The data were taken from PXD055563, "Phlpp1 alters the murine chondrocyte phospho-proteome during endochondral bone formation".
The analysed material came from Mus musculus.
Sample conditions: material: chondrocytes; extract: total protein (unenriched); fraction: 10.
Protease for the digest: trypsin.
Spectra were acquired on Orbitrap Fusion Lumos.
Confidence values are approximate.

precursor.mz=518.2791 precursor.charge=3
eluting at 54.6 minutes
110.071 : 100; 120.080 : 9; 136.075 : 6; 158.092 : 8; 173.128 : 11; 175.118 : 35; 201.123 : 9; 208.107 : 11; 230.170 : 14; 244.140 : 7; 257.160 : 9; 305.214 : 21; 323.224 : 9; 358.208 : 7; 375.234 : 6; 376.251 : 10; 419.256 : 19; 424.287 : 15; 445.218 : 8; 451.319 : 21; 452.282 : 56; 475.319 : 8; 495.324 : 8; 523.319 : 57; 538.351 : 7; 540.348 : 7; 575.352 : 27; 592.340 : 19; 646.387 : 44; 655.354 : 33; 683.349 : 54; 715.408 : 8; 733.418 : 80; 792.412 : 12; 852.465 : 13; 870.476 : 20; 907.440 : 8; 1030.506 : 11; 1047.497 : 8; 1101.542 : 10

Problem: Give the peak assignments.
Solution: 175.118 y1+ +R | 375.234 y3+ +TV | 575.352 y5+ +SL | 646.387 y6+ +A | 733.418 y7+ +S | 870.476 y8+ +H | 1030.506 y9+ +C[+57.0215] | 1101.542 y10+ +A | 452.282 b1+ +[+304.2071]-F | 523.319 b2+ +A | 683.349 b3+ +C[+57.0215] | 907.440 b5+ +HS | 158.092 y1-NH3+ | 257.160 y2-NH3+ | 358.208 y3-NH3+ | 715.408 y7-H2O+ | 852.465 y8-H2O+ | 445.218 b5-H2O++ | 1047.497 b7-H2O+ | 424.287 a1+ | 495.324 a2+ | 655.354 a3+ | 173.128 internal SL-CO | 201.123 internal SL | 110.071 Imm-H | 120.080 Imm-F | 305.214 whole tag

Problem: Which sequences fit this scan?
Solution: [+304.2071]-FAC[+57.0215]HSASLTVR
Conf.: 99%

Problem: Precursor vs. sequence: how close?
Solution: The m/z should be 518.2790 in theory, so the error is +0.2 ppm.